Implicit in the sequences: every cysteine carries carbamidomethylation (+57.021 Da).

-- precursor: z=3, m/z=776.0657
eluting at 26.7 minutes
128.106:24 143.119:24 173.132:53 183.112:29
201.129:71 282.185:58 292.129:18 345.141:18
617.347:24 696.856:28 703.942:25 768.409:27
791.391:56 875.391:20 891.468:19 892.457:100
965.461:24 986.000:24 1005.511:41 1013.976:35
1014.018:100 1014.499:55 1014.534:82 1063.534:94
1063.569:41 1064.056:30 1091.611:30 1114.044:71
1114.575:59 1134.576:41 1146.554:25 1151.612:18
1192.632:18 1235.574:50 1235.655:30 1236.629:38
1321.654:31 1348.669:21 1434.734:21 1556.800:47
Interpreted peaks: y(8) at 791.391; y(10) at 1005.511; y(11) at 1134.576; y(13) at 1348.669; y(15) at 1556.800; y(20)++ at 1014.018; y(21)++ at 1063.534; y(22)++ at 1114.044; b(12) at 1192.632; b(13) at 1321.654; b(14) at 1434.734; b(15)++ at 768.409; b(2)-H2O at 183.112; b(3)-H2O at 282.185; a(2) at 173.132; internal TNE at 345.141
What it could be:
#1 VTVGGQDLHAITEITNESGGTVK	good, 90%
Precursor error: -2.6 ppm; Explained intensity: 45%; Bond coverage: 9 of 22; Organism: Opisthorchis viverrini; Residues whose order the peaks leave open: G4-L8, H9-A10, I11-T12, N16-K23

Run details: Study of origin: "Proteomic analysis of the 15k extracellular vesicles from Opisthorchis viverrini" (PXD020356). In terms of species, the sample is from Opisthorchis viverrini. The sample: material: extracellular vesicles pelleting at 15,000 g (microvesicles); extract: EV cargo (luminal) proteins. Proteolysis was carried out with trypsin. Spectra were acquired on TripleTOF 6600.